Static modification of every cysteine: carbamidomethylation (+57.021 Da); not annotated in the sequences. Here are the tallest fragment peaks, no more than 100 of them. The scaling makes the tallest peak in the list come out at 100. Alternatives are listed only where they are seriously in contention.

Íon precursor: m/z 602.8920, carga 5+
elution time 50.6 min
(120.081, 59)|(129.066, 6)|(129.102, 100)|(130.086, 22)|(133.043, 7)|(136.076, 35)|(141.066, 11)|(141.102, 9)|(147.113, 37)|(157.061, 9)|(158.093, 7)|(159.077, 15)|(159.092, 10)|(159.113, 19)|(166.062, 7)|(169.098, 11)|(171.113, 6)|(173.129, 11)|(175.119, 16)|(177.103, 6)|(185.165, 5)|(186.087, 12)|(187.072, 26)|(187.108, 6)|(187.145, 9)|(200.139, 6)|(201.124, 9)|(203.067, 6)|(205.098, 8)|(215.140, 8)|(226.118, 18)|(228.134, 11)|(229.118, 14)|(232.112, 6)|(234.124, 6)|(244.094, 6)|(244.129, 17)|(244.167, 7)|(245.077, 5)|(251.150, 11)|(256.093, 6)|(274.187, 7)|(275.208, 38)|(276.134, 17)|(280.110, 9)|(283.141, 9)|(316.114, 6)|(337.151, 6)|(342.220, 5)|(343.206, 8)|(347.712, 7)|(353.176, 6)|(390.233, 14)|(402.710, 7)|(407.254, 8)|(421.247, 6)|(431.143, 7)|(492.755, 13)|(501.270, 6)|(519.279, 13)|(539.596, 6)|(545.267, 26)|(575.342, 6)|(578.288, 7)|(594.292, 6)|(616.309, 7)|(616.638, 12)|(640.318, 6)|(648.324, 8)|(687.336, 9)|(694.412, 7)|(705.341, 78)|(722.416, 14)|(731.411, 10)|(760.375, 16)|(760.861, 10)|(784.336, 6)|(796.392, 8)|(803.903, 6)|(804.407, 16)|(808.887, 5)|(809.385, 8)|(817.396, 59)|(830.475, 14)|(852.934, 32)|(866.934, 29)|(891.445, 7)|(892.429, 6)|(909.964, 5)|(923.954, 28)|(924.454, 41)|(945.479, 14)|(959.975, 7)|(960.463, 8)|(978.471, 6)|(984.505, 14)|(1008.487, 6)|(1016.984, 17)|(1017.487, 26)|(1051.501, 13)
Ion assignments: y1 +K 147.113; y2 +K 275.208; y3 +D 390.233; y4 +E 519.279; y5 +E 648.324; y6 +G 705.341; y6++ 353.176; y7 +V 804.407; y7++ 402.710; y8 +S 891.445; y9 +S 978.471; b2 +LH 251.150; b3 +R 407.254; b5 +PA 575.342; b6 +F 722.416; b8 +FD 984.505; b8++ 492.755; b12++ 760.375; b13++ +N 817.396; b13+++ 545.267; b14++ +V 866.934; b14+++ 578.288; b15++ +N 923.954; b15+++ 616.309; b17++ +AD 1016.984; y1-H2O 129.102; y1-NH3 130.086; y3-NH3++ 187.108; y4-H2O 501.270; y6-H2O 687.336; y9-H2O 960.463; b13-NH3++ 808.887; b17-NH3++ 1008.487; b18-H2O++ 1051.501; a6 694.412; internal PA-CO 141.102; internal NA-CO 158.093; internal AD-CO 159.077; internal PA 169.098; internal NA 186.087; internal AD 187.072; internal DS 203.067; internal DK 244.129; internal ED 245.077; internal GEE 316.114; internal GEED 431.143; immonium F 120.081; immonium Y 136.076; b15+++ isotope 616.638; b13-NH3++ isotope 809.385; b15++ isotope 924.454; b17++ isotope 1017.487
Proposed peptides: {"LHRPAFFDTYRDNVNADSSVGEEDKK": "99%"}
PTMs: none | Molecular formula: C130H196N38O45 | Intensity explained: 69% | Bond coverage: 18 of 25 | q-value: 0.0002 | Source protein: Conserved domain protein (TDE_2369, Q73K53) | Protein positions: 53-78 | Species: Treponema denticola

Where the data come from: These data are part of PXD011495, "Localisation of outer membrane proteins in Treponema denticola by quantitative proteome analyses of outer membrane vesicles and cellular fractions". Sample source (organism): Treponema denticola ATCC 35405. SDS-PAGE for 6 min, in-gel trypsin digestion, Orbitrap (Q Exactive) LC-MS/MS, label-free quantification with MaxQuant. Sample conditions: strain: ATCC 35405. Peptides were generated by digestion with trypsin. Spectra were acquired on Q Exactive.